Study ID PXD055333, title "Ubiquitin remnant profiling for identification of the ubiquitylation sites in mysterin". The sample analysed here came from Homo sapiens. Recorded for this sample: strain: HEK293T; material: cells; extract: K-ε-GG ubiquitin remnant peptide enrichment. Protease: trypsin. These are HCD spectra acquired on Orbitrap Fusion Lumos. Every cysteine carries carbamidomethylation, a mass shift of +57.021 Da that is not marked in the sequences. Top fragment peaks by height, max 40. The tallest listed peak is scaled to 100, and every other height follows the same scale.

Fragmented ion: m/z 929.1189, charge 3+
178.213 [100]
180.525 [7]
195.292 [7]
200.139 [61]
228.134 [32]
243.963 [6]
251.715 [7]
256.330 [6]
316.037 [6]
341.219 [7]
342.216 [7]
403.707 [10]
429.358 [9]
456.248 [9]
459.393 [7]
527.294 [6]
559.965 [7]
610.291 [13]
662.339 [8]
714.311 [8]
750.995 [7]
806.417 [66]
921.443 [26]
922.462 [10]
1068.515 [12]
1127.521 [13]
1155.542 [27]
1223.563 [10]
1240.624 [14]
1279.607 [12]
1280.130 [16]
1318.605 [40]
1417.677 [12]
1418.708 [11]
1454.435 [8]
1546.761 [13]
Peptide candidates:
1. NIIGGLDEEGK(gg)GAVYSFDPVGSYQR (0.90)
Formula: C122H185N33O42; Calculated monoisotopic mass: 2784.3355 Da; Intensity explained: 54%; Bond coverage: 10 of 24; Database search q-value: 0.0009; Protein: Proteasome subunit beta type-1 (PSMB1, P20618); Residues: 136-160; Species: Homo sapiens; Termini: one end was not made by the enzyme
Explained peaks:
200.14: a2
228.13: b2
341.22: b3
403.71: y7(2+)
610.29: y5
806.42: y7
921.44: y8
1068.52: y9
1155.54: y10
1240.62: b11
1279.61: y23(2+)
1318.61: y11
1417.68: y12